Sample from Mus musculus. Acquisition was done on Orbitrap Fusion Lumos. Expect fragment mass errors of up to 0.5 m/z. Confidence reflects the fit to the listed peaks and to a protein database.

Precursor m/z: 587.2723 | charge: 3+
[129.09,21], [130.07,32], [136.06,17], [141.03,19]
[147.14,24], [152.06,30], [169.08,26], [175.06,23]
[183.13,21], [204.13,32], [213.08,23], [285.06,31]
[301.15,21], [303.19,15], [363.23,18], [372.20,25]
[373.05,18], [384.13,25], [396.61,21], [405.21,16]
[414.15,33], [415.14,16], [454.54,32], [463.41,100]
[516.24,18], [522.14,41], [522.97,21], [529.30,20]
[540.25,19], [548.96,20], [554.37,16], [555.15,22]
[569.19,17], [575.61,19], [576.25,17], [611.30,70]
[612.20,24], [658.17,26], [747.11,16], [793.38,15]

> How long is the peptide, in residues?
Its length is 15 residues.

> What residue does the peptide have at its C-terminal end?
Lysine [K].

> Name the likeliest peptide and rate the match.
RKEDELS[Phospho]IGS[Phospho]APLGK
Estimated confidence: very high, 99%
Not ruled out: -

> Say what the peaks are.
a1 or y1-H2O	129.09
y1	147.14
y2	204.13
b2	285.06
y4 or b3	414.15
b4	529.30
b5	658.17

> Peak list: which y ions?
y1 and y2.

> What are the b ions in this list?
b2, b4 and b5.